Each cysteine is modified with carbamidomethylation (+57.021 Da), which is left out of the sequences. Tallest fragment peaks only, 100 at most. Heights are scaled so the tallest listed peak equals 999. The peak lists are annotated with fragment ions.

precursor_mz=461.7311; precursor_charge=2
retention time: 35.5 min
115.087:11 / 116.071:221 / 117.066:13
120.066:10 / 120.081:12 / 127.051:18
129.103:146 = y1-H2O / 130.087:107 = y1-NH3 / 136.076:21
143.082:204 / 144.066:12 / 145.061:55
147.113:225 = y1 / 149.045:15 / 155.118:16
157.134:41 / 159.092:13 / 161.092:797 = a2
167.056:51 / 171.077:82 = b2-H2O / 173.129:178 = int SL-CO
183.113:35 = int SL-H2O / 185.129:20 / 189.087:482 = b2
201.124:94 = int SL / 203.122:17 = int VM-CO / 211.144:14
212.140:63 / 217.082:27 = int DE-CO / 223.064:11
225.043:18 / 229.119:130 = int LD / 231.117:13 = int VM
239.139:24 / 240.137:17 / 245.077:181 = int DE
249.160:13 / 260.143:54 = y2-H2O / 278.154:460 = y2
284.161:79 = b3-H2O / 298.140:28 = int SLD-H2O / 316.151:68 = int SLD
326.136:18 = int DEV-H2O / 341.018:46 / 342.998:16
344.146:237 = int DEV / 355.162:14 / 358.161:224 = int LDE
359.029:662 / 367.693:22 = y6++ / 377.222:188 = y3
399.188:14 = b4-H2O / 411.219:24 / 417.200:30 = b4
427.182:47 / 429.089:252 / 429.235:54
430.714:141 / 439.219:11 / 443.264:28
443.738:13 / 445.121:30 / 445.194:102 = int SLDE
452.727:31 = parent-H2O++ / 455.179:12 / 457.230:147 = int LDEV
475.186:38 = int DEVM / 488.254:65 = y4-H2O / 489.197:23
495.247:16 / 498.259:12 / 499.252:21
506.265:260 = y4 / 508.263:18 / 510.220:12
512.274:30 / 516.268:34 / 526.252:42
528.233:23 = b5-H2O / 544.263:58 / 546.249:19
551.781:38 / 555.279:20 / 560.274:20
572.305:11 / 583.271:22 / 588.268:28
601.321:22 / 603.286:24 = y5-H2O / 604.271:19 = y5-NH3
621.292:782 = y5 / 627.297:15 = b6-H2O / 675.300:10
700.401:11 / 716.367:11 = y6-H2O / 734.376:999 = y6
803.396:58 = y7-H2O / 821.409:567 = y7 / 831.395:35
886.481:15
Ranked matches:
  TSLDEVMK - 99%
Precursor error: -0.1 ppm
Explained intensity: 72%
Organism: Homo sapiens
Precursor neutral mass: 921.448 Da
Residues whose order the peaks leave open: none

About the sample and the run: This one is from Homo sapiens. Fragmentation: HCD.